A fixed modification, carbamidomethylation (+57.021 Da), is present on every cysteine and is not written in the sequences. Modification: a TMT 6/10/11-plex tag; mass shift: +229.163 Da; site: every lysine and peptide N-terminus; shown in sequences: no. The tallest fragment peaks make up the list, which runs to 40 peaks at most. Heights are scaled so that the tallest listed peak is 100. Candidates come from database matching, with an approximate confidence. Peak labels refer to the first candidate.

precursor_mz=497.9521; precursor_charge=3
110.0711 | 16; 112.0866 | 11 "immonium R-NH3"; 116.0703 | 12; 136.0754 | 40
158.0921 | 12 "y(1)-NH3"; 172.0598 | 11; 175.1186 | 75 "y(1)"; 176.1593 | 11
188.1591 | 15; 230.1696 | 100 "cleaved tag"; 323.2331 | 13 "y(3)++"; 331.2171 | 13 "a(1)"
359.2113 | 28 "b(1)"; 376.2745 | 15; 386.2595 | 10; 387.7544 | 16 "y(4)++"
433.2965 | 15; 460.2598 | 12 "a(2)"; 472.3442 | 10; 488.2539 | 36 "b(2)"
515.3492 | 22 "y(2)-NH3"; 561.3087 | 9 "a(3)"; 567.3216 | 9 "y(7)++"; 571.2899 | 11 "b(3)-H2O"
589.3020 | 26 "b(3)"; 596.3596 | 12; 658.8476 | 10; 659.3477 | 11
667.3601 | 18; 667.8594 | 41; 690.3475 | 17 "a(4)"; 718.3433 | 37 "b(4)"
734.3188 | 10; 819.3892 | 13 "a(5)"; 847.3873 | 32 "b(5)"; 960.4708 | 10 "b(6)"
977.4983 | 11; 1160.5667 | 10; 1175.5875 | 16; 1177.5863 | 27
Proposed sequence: EETEELKR
Conf.: 99%
PTMs: only the fixed ones
Chemical formula: C58[13C]8H112N14[15N]2O22
Theoretical neutral mass: 1490.8346 Da
Mass error: -0.1 ppm
Explained intensity: 61%
Protein match: X-ray repair cross-complementing protein 6 (XRCC6, P12956)
Position in protein: 332-339
Organism: Homo sapiens
Measured neutral mass: 1490.834 Da
Order not shown by the fragments: none

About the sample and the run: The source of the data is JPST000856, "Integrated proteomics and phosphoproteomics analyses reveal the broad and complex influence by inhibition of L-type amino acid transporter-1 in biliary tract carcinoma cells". The specimen is from Homo sapiens. Conditions of this sample: strain: KKU-213; material: biliary tract cancer cells; extract: whole proteome. The peptides come from proteins digested with trypsin. The data come from Q Exactive.